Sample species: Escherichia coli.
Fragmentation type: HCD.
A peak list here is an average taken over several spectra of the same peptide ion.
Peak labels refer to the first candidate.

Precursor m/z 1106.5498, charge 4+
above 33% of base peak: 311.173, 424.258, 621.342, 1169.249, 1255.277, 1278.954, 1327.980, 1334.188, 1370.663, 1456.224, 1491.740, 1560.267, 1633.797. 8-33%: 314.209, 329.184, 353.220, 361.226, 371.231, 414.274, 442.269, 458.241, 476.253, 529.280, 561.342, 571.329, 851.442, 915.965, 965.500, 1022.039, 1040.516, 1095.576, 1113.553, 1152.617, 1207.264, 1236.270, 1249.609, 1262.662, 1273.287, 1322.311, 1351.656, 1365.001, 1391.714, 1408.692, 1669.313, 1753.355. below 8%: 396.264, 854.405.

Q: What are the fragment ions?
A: 329.184 [y6(2+)], 621.342 [y11(2+)], 851.442 [y15(2+)], 915.965 [y16(2+) +E], 965.500 [y17(2+) +V], 1022.039 [y18(2+) +L], 1095.576 [y19(2+) +F], 1334.188 [y24(2+)], 1391.714 [y25(2+) +D], 1456.224 [y26(2+) +E], 1491.740 [y27(2+) +A], 1560.267 [y28(2+) +H], 1040.516 [y28(3+)], 1633.797 [y29(2+) +F], 1669.313 [y30(2+) +A], 1753.355 [y32(2+) +PA], 1169.249 [y32(3+)], 1207.264 [y33(3+) +N], 1236.270 [y34(3+) +S], 1255.277 [y35(3+) +G], 1278.954 [y36(3+) +A], 1327.980 [y37(3+) +F], 1351.656 [y38(3+) +A], 1370.663 [y39(3+) +G], 314.209 [b3 +SLI], 371.231 [b4 +G], 442.269 [b5 +A], 353.220 [b4-H2O], 424.258 [b5-H2O], 571.329 [b6-H2O], 414.274 [a5]

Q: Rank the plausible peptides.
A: SLIGAFAGSNPAAFHAEDGSGYLFLVEMLTDLNSRNPQVASR
ID confidence: 0.99

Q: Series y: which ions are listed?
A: y6, y11, y15, y16, y17, y18, y19, y24, y25, y26, y27, y28, y29, y30, y32, y33, y34, y35, y36, y37, y38 and y39.

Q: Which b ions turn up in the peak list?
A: b3, b4 and b5.

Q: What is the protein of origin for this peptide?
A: Aminopeptidase N (pepN, P04825), residues 784 to 825.

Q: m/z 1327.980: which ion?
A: m/z 1327.980, ion y37(3+), the last 37 residues (FAGSNPAAFHAEDGSGYLFLVEMLTDLNSRNPQVASR), charge 3+.